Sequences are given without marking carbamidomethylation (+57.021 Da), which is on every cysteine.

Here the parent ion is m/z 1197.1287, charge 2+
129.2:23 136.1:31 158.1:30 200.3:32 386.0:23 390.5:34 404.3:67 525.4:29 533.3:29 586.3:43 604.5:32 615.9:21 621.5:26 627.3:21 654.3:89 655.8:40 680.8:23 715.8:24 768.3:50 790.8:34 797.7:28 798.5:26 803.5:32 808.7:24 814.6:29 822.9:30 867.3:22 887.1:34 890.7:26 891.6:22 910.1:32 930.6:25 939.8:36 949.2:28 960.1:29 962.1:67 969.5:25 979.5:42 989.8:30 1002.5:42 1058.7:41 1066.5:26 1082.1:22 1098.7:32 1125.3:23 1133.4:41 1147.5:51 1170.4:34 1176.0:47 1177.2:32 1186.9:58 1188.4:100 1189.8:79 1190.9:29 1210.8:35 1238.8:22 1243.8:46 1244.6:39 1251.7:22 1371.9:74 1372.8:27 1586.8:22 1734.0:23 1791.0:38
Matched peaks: 404.3 is y4, 654.3 is y6 +HI, 1243.8 is y11, 1371.9 is y12 +K, 867.3 is y15^2 +FTI, 1133.4 is y21^2, 129.2 is b2 +GA, 200.3 is b3 +A, 533.3 is b6 +YLG, 604.5 is b7 +A, 808.7 is b9 +GF, 586.3 is b7-H2O, 1188.4 is precursor-H2O^2, 136.1 is imm(Y), 1244.6 is y11 iso1, 1372.8 is y12 iso1
Peptide call: GAAYLGAGFTIKPTFEDHIGSLK
P(correct): 0.90
Mods: none; Elemental formula: C111H169N27O32; Mass error: +0.1 ppm; Intensity explained: 31%; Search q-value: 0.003; Observed mass: 2392.243 Da; Stretches of unproven order: G1-A2, Y4-G6, T10-I11, P13-D17, H18-I19, G20-K23

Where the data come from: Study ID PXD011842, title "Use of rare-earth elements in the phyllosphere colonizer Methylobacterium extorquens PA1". The origin of the sample is Methylorubrum extorquens PA1. Recorded for this sample: strain: PA1; material: bacterial cells; setting: in planta (Arabidopsis thaliana phyllosphere). Protease: trypsin. Note that the data were acquired on Orbitrap Fusion with HCD fragmentation. Fragment masses are of low resolution, good to about 0.5 m/z.